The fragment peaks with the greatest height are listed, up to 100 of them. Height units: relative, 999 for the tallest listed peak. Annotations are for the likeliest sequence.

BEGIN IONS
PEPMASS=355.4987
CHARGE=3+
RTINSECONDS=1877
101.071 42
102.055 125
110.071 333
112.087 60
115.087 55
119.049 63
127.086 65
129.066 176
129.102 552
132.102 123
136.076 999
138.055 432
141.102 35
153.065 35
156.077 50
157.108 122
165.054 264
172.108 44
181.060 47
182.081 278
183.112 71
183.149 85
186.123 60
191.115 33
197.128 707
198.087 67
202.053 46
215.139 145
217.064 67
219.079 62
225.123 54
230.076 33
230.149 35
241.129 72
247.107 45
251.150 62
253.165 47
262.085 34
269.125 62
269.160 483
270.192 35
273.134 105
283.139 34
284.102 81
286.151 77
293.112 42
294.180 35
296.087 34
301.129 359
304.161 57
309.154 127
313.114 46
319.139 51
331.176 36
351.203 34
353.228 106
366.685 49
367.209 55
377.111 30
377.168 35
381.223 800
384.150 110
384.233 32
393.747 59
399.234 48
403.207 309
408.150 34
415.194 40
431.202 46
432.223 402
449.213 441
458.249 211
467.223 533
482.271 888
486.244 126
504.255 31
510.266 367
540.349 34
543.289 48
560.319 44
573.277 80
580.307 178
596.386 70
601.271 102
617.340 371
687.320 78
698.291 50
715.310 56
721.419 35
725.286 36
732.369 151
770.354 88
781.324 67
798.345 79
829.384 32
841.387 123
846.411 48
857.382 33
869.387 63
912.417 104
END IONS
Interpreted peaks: 132.10 -> y1 +L | 269.16 -> y2 +H | 432.22 -> y3 +Y | 560.32 -> y4 +K | 617.34 -> y5 +G | 732.37 -> y6 +D | 366.69 -> y6++ | 846.41 -> y7 +N | 219.08 -> b2 +AM(ox) | 251.15 -> y2-H2O | 543.29 -> y4-NH3 | 829.38 -> y7-NH3 | 415.19 -> y7-NH3++ | 269.13 -> b3-CH4SO | 384.15 -> b4-CH4SO | 869.39 -> b8-CH4SO | 377.11 -> M(ox)ND internal | 486.24 -> GKYH internal | 110.07 -> immonium H | 136.08 -> immonium Y
Likeliest peptide: AM(ox)NDGKYHL - firm
Modified residues: oxidation on M2; Precursor error: -1.3 ppm; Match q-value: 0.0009; From protein: Anaphase-promoting complex subunit 5 (ANAPC5, Q9UJX4); Stretches of unproven order: A1-M2

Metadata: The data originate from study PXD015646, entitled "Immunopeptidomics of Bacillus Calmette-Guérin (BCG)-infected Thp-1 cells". Conditions of this sample: organism: Homo sapiens infected with Mycobacterium bovis BCG; strain: THP-1; material: macrophage-like cells (PMA-differentiated); treatment: infection with BCG-GFP; extract: HLA class I-bound peptides (W6/32 immunoprecipitation); fraction: pooled even HPLC fractions. Data were acquired on peptides that had not been treated with a protease. Spectra were acquired on Orbitrap Fusion Lumos.